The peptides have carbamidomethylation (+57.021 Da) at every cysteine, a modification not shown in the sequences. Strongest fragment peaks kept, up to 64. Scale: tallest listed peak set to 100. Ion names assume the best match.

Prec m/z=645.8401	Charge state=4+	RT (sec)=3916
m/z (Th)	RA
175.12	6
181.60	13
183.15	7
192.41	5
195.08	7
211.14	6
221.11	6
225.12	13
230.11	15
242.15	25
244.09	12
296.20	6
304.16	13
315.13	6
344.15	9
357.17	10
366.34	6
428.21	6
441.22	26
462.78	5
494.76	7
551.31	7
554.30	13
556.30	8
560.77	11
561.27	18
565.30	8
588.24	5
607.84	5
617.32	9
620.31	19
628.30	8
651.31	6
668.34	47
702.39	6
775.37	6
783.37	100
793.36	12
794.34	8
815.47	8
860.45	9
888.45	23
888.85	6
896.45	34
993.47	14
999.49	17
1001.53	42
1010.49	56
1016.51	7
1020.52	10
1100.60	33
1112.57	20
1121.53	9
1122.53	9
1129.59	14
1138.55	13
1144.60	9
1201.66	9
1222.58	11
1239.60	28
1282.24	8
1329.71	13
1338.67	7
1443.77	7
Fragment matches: y(1) +R 175.12 | y(2) +E 304.16 | y(3) +H 441.22 | y(3)++ 221.11 | y(4) +L 554.30 | y(5) +N 668.34 | y(6) +D 783.37 | y(7) +I 896.45 | y(8) +N 1010.49 | y(9) +Q 1138.55 | y(10) +T 1239.60 | y(10)++ 620.31 | y(11) +V 1338.67 | y(17)++ 1020.52 | b(2) +LQ 242.15 | b(3) +D 357.17 | b(4) +A 428.21 | b(9) 1016.51 | b(10) +L 1129.59 | b(10)++ 565.30 | y(5)-NH3 651.31 | y(8)-NH3 993.47 | y(9)-NH3 1121.53 | y(9)-H2O++ 560.77 | y(9)-NH3++ 561.27 | y(10)-NH3 1222.58 | b(2)-NH3 225.12 | b(9)-NH3 999.49 | b(10)-NH3 1112.57 | b(10)-H2O++ 556.30 | int TQ 230.11 | int QD 244.09 | int QDA 315.13 | int TQN 344.15 | y(9)-NH3 iso1 1122.53
Candidate peptides:
  LQDALGDRFLLVTQNIDNLHER: high, 99%
Modifications: none; Elemental formula: C112H182N34O36; Precursor mass error: -5.5 ppm; Intensity explained: 68%; Observed mass: 2579.331 Da

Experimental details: Proteolysis: trypsin. Instrument: Orbitrap Fusion Lumos; fragmentation: HCD.